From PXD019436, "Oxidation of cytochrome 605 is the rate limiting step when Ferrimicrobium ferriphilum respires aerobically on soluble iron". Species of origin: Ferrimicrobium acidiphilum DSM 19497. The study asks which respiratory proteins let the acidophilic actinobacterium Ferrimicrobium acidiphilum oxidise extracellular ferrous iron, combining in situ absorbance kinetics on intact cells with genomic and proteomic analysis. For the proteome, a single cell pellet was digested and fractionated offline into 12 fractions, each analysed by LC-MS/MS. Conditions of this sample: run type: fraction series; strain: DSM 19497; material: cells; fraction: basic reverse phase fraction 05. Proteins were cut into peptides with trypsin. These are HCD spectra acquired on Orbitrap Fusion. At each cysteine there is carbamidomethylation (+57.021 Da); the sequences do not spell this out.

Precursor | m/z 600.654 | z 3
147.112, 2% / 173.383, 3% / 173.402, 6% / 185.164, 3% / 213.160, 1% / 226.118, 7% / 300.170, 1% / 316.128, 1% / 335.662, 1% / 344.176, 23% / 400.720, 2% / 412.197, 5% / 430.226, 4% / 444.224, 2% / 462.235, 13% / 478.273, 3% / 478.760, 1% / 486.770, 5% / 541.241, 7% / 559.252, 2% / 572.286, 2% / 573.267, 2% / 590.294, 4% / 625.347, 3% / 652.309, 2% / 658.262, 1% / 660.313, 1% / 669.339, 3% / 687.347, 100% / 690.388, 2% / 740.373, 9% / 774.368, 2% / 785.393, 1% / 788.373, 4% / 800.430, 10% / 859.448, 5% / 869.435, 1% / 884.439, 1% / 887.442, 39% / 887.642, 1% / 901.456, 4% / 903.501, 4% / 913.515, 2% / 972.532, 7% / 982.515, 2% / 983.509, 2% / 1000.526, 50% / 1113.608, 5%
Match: LVQHFDFLIPQWEK (99%)
Monoisotopic mass: 1798.9406 Da
Explained intensity: 88%
Backbone bonds with an ion: 10 of 13
Taxon: Ferrimicrobium acidiphilum
Order not fixed by the main ion series: L1-V2, Q3-H4, W12-E13
Labelled peaks: 687.35 (y5), 1000.53 (b8), 887.44 (b7), 344.18 (y5++), 462.24 (y3), 800.43 (y6), 740.37 (b6), 972.53 (a8), 541.24 (int PQWE), 226.12 (int PQ), 859.45 (a7), 412.20 (int PQW), 1113.61 (b9), 590.29 (y4), 625.35 (b5), 669.34 (y5-H2O), 478.27 (b4), 185.16 (a2), 573.27 (y4-NH3), 444.22 (b7++), 913.52 (y7), 983.51 (b8-H2O iso1), 400.72 (y6++), 147.11 (y1), 982.52 (b8-H2O), 572.29 (y4-H2O), 213.16 (b2), 785.39 (y12-H2O++), 869.44 (b7-H2O), 335.66 (y5-NH3++), 316.13 (int WE)